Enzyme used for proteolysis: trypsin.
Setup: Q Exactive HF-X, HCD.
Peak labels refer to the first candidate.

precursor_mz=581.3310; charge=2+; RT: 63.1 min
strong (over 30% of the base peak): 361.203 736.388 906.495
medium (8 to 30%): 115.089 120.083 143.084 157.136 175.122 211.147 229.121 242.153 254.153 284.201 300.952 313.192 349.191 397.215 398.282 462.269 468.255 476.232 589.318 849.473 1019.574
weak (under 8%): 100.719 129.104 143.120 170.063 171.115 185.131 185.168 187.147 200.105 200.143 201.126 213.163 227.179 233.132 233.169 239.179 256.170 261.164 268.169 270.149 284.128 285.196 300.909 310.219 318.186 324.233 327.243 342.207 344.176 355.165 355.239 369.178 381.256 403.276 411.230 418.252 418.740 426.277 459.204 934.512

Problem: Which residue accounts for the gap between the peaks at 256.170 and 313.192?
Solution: That is a gap of 57.022, so it matches glycine (G) (residue mass 57.021).

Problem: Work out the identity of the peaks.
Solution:
175.122,y1 +R
361.203,y2 +W
476.232,y3 +D
589.318,y4 +L
736.388,y5 +F
849.473,y6 +L
906.495,y7 +G
1019.574,y8 +L
143.084,b2 +AA
256.170,b3 +L
313.192,b4 +G
426.277,b5 +L
344.176,y2-NH3
459.204,y3-NH3
115.089,a2
285.196,a4
398.282,a5
143.120,internal-LG-CO
157.136,internal-AL-CO
171.115,internal-LG
185.131,internal-AL
201.126,internal-LD-CO
229.121,internal-LD
233.169,internal-LF-CO
242.153,internal-ALG
261.164,internal-LF
284.201,internal-LGL
318.186,internal-GLF
355.239,internal-ALGL
120.083,Imm-F

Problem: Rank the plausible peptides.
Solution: {"AALGLFLDWR": "firm"}